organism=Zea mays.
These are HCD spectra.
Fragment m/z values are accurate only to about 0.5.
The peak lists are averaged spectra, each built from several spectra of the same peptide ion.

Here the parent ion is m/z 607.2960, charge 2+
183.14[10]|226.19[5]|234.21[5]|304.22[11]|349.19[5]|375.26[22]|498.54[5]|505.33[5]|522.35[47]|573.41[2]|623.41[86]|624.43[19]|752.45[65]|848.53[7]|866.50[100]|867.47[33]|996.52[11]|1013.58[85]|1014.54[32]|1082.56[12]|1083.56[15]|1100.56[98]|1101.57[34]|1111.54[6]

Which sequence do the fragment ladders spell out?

The precursor at m/z 607.2960, charge 2+, has a neutral mass of 1212.577 Da.

y ions in order from the C-terminus, measured from water plus a proton (19.018):
y2 304.22: +285.20 = a gap consistent with E + R, or V + W
y3 375.26: +71.04 = A
y4 522.35: +147.09 = F
y5 623.41: +101.06 = T
y6 752.45: +129.04 = E
y7 866.50: +114.05 = N
y8 1013.58: +147.08 = F
y9 1100.56: +86.98 = S
Interval from the last y ion to the full peptide (MH+): 113.02 = L/I

These steps get as far as LSFNETFA[285.20 Da], leaving the gaps open. Leu and Ile weigh the same, so both are written L.

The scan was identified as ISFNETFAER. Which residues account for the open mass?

Gap 285.20 -> ER (285.144)
Peptide mass: 1212.578 Da (calculated).

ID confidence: confident
Peak labels: b2-H2O+ 183.14 | y2+ 304.22 | y3+ 375.26 | y8-H2O++ 498.54 | y4-NH3+ 505.33 | y4+ 522.35 | b5-H2O+ 573.41 | y5+ 623.41 | y5+ iso1 624.43 | y6+ 752.45 | y7-H2O+ 848.53 | y7+ 866.50 | y7+ iso1 867.47 | y8-NH3+ 996.52 | y8+ 1013.58 | y8+ iso1 1014.54 | y9-H2O+ 1082.56 | y9-NH3+ 1083.56 | y9+ 1100.56 | y9+ iso1 1101.57